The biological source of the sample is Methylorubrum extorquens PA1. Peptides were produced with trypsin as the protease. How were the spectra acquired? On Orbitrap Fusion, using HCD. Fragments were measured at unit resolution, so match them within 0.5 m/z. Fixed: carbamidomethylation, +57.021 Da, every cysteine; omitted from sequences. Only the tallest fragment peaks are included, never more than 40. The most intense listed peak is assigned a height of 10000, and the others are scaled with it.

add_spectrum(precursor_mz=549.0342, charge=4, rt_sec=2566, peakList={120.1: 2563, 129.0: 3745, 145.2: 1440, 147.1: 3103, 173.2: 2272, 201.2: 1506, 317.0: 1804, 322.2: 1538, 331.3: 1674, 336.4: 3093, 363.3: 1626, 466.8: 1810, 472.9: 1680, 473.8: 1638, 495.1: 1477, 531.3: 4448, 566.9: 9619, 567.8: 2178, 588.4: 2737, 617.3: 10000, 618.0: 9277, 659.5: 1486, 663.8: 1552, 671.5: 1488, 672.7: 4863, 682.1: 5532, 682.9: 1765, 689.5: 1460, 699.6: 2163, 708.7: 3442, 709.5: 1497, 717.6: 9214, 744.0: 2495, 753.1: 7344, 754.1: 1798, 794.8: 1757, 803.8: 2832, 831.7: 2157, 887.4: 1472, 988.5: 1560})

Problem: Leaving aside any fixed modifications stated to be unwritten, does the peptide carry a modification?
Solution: No, there is none to report.

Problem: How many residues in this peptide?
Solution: Number of residues: 21.

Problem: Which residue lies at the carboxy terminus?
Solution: K, lysine.

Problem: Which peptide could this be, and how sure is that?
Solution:
1. FKVNVTAAETADDASRAEAVK | confident, 99%

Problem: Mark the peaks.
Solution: 120.1 is F immonium | 129.0 is y1-H2O | 147.1 is y1 | 531.3 is y10(2+) or b10(2+) | 566.9 is y11(2+) or b11(2+) | 588.4 is b5 | 617.3 is y12(2+) | 671.5 is b6-H2O | 682.1 is y13(2+) or b13(2+) | 682.9 is y20(3+) | 689.5 is b6 | 708.7 is b14-H2O(2+) or y14-H2O(2+) | 717.6 is y14(2+) or b14(2+) | 744.0 is y15-H2O(2+) | 753.1 is y15(2+) | 803.8 is y16(2+) | 831.7 is y8 or b8